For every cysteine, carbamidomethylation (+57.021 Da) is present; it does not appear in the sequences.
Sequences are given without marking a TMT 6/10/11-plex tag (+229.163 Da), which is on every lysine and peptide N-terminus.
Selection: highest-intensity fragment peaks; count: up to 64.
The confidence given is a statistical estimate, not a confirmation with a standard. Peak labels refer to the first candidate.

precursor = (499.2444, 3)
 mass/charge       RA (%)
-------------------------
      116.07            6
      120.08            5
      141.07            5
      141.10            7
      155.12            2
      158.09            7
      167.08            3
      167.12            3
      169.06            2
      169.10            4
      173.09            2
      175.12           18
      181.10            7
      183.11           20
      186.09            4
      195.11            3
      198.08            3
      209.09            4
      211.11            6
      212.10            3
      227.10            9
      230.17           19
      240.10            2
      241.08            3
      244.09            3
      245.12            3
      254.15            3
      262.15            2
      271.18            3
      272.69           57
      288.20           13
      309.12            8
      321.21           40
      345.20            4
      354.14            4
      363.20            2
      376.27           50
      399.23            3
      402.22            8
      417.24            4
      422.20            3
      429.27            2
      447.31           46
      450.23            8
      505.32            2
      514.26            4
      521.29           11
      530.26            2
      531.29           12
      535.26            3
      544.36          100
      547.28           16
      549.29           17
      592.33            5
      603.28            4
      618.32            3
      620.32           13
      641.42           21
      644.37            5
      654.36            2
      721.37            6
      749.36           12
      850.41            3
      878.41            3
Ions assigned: {"y_1": 175.12, "y_2": 262.15, "y_3": 363.20, "y_4": 450.23, "y_5": 547.28, "y_6": 618.32, "b_1": 345.20, "b_2": 402.22, "b_3": 549.29, "b_4": 620.32, "b_5": 749.36, "b_6": 878.41, "y_1-NH3": 158.09, "y_2-NH3": 245.12, "y_5-NH3": 530.26, "a_3": 521.29, "a_4": 592.33, "a_5": 721.37, "a_6": 850.41, "immonium F": 120.08, "cleaved tag": 230.17}
Candidate: DGFAEEAPSTSR
Certainty: 0.99
Mods: only the fixed ones
Elemental formula: C60[13C]4H99N16[15N]O24
Precursor error: -2.7 ppm
Explained intensity: 26%
Organism: Homo sapiens
Order not fixed by the main ion series: none

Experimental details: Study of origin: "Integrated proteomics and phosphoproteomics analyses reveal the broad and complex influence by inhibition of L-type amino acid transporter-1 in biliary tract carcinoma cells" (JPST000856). Source species: Homo sapiens. Sample conditions: strain: KKU-213; material: biliary tract cancer cells; extract: whole proteome. Protease: trypsin. Note that the instrument was Q Exactive.